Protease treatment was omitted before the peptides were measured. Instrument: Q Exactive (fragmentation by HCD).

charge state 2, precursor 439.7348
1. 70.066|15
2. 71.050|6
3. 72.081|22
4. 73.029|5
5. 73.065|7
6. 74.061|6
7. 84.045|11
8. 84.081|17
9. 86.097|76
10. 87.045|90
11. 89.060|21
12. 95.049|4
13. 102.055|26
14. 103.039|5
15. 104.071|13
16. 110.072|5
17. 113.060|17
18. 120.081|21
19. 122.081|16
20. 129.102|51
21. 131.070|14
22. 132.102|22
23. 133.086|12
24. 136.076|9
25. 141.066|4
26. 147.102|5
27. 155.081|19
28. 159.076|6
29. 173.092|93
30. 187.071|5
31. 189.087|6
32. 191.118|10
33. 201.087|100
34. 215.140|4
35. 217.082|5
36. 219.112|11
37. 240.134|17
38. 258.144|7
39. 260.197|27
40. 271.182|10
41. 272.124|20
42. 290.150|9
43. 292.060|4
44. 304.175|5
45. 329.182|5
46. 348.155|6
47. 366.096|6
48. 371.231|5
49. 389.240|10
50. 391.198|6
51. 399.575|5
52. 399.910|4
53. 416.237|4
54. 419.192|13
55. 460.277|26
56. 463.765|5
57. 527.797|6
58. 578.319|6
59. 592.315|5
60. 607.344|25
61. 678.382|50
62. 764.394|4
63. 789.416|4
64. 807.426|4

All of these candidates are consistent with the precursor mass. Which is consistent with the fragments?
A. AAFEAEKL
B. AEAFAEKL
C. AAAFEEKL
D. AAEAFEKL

B fits best. Matches among the b and y ions: 7 for A, 11 for B, 4 for C and 7 for D.

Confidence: near certain, 99%
Identified fragments: 201.087 [b2] | 173.092 [a2] | 86.097 [Imm-L/I] | 678.382 [y6] | 260.197 [y2] | 102.055 [Imm-E] | 460.277 [y4] | 607.344 [y5] | 132.102 [y1] | 120.081 [Imm-F] | 272.124 [b3] | 240.134 [int EK-H2O] | 84.081 [Imm-K-NH3] | 419.192 [b4] | 84.045 [Imm-E-H2O] | 219.112 [int AF] | 389.240 [y3] | 191.118 [int AF-CO] | 290.150 [int AFA] | 258.144 [int EK] | 391.198 [a4] | 348.155 [int EAF] | 371.231 [y3-H2O] | 304.175 [y5²⁺] | 329.182 [int AEK] | 807.426 [y7] | 789.416 [y7-H2O]